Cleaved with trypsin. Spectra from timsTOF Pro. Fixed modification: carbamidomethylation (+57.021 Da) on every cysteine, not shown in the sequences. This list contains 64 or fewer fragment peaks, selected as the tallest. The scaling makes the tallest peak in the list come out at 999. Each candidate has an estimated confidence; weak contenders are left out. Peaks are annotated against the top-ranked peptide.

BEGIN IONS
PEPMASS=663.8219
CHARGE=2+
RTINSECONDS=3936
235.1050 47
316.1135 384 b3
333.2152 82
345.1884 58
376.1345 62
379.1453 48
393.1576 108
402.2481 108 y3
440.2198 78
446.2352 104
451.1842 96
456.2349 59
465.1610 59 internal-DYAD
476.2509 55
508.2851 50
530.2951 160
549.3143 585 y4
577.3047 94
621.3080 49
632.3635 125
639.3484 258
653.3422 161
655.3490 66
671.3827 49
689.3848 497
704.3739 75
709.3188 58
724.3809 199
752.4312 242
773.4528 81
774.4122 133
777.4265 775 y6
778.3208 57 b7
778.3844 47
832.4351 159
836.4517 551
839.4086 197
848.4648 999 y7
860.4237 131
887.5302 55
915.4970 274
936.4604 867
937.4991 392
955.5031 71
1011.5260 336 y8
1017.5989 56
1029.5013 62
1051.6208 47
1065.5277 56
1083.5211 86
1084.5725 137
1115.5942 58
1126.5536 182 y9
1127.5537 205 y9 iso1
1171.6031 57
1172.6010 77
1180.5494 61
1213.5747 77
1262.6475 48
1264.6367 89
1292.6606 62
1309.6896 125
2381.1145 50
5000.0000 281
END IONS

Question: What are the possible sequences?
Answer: AEDYADLFVQR, 0.99

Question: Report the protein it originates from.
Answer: Surfeit locus protein 4 (BJG266_LOCUS10171, A0A813Z798, Adineta steineri), residues 16 to 26; number of other genes with the same peptide: 4.

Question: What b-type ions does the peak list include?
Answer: b3 and b7.